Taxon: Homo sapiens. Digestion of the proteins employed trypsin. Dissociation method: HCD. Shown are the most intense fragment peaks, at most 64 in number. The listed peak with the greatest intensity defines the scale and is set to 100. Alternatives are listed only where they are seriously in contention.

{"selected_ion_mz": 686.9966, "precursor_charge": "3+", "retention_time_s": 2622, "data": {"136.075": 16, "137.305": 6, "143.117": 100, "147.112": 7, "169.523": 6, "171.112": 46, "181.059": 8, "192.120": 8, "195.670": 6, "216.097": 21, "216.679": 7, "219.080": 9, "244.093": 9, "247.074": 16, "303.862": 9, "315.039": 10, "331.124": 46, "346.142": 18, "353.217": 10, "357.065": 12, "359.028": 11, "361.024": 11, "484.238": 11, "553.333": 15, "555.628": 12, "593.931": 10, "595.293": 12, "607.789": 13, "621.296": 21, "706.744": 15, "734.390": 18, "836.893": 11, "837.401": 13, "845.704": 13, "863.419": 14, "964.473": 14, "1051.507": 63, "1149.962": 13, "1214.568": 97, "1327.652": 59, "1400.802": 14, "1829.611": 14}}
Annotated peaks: [(147.112, "y(1)"), (484.238, "y(4)"), (621.296, "y(5)"), (734.390, "y(6)"), (863.419, "y(7)"), (964.473, "y(8)"), (1051.507, "y(9)"), (1214.568, "y(10)"), (607.789, "y(10)^2"), (1327.652, "y(11)"), (836.893, "y(14)^2"), (171.112, "b(2)"), (143.117, "a(2)"), (216.097, "int. SQ"), (219.080, "int. DM-CO"), (244.093, "int. QD"), (247.074, "int. DM"), (331.124, "int. SQD"), (346.142, "int. DMV"), (136.075, "immonium Y"), (837.401, "y(14)^2 13C")]
Putative peptide: AVSQDMVIYSTEIHYSSK via the M+1 peak (prob. 90%)
Modified residues: none | Molecular formula: C90H140N22O31S | Theoretical neutral mass: 2056.9776 Da | Cleavages seen: 11 of 17 | Protein: Placenta-specific protein 1 (PLAC1, Q9HBJ0) | Position in protein: 86-103 | Organism: Homo sapiens | Precursor neutral mass: 2057.968 Da (M+1 peak) | Stretches of unproven order: A1-V2, S3-Q4, D5-V7, Y15-S17